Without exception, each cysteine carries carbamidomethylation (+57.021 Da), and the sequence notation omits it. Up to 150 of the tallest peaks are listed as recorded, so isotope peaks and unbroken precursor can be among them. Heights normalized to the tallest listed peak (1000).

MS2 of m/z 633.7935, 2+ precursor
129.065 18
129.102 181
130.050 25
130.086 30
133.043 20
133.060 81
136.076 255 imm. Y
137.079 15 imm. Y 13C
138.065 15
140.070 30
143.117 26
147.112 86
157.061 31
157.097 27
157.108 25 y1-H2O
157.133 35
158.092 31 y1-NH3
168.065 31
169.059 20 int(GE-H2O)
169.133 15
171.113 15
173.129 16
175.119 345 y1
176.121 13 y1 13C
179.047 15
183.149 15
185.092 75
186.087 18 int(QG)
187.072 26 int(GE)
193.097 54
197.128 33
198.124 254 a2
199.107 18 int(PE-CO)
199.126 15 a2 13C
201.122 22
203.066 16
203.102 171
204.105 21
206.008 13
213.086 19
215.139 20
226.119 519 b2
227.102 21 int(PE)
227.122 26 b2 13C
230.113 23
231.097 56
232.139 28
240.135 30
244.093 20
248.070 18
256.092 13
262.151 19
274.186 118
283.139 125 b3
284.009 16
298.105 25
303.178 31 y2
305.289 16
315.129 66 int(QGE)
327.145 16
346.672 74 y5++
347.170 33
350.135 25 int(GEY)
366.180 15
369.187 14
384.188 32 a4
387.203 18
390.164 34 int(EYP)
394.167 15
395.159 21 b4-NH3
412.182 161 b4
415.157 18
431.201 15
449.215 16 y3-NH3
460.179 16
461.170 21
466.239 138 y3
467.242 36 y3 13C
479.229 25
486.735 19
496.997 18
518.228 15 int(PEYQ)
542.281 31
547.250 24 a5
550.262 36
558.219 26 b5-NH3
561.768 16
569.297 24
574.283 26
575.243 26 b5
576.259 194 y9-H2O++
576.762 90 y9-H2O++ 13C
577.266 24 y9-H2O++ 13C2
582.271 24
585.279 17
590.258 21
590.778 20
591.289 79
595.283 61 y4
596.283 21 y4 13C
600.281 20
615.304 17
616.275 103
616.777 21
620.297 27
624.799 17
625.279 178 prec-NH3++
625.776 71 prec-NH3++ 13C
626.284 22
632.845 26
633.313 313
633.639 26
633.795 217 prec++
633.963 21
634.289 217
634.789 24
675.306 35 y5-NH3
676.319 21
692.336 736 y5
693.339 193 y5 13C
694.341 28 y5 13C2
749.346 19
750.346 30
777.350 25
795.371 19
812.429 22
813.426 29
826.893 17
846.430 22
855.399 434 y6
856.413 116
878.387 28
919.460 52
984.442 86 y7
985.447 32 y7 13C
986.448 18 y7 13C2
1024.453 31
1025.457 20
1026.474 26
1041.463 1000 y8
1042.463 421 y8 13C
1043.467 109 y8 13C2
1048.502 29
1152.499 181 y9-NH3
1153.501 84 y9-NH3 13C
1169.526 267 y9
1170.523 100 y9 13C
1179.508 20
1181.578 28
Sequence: PQGEYPEYQR
Chance of being right: 99%
Modifications: none | Theoretical neutral mass: 1265.5677 Da | Precursor error: +3.8 ppm | Bond coverage: 9 of 9 | From protein: Gamma-crystallin S (CRYGS, P22914) | Species: Homo sapiens | Measured neutral mass: 1265.572 Da | Specificity: one end was not made by the enzyme | Stretches of unproven order: none

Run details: organism=Homo sapiens. Peptides were produced with trypsin as the protease. Peptides were fragmented with HCD and the spectra were recorded on Q Exactive.